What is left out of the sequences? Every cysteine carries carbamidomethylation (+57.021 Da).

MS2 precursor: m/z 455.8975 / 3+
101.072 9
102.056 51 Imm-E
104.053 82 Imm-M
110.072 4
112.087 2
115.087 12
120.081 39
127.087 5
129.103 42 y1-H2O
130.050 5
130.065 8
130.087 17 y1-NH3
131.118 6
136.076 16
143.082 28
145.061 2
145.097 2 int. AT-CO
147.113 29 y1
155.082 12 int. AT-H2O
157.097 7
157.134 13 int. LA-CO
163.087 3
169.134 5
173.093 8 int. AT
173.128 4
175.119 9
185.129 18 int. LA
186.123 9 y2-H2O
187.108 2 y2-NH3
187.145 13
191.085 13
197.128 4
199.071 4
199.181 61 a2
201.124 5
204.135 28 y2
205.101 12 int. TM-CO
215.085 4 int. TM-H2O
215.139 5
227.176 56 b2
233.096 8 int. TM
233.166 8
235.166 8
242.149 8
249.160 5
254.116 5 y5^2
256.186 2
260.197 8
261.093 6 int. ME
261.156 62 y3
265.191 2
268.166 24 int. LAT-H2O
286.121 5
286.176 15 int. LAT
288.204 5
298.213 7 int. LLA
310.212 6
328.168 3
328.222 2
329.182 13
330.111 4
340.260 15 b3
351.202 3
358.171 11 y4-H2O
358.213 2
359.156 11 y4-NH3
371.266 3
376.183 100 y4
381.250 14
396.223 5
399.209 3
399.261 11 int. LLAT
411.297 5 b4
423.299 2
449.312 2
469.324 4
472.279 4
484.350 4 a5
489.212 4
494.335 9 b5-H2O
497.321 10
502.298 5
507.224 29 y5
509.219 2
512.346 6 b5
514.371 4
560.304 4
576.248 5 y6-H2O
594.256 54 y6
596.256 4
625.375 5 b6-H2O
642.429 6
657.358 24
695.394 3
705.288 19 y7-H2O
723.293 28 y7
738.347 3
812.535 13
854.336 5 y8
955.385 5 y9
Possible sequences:
#1 LLLATMESMN[Deamidated]GGK - secure
Mods: deamidation on N10; Formula: C57H100N14O20S2; Monoisotopic mass: 1364.6680 Da; Bond coverage: 11 of 12; From protein: Aldehyde dehydrogenase 1A1 (ALDH1A1, P00352); Location: 101-113; Precursor neutral mass: 1364.671 Da; Order taken from the database: none

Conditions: Species of origin: Homo sapiens. The sample: material: cell line; strain: TOV112D. Proteins were proteolysed with trypsin. Dissociation method: HCD.